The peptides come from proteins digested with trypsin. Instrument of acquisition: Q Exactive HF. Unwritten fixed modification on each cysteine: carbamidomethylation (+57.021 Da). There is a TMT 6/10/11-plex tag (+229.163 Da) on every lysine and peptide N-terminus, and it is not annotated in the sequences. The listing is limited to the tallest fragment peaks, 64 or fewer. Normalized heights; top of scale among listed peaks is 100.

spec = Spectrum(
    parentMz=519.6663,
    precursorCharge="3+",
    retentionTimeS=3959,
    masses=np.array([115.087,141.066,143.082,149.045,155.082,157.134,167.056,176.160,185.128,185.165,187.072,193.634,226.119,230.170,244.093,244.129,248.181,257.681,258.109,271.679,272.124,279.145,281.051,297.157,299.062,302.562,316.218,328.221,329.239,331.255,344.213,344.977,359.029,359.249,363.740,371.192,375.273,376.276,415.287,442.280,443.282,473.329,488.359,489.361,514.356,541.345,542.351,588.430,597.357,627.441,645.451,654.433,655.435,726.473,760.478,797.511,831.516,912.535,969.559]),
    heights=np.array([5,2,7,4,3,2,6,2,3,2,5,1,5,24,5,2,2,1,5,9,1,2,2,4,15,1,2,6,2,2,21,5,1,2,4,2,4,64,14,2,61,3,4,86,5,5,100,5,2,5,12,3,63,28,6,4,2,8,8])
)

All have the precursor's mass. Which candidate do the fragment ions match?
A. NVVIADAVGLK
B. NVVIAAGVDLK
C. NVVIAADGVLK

NVVIAADGVLK, candidate C.

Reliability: almost certain, 99%
What each peak is:
int. AA-28	115.09
int. AA	143.08
int. IA-28	157.13
int. IA	185.13
int. AD	187.07
whole tag	230.17
int. ADG	244.09
int. AAD	258.11
int. DGV	272.12
a1	316.22
b1	344.21
y1-17	359.25
int. IAAD	371.19
y1	376.28
a2	415.29
b2	443.28
y2	489.36
a3	514.36
b3	542.35
y3	588.43
y4-18	627.44
y4	645.45
b4	655.44
b5	726.47
y5	760.48
b6	797.51
y6	831.52
b7	912.54
b8	969.56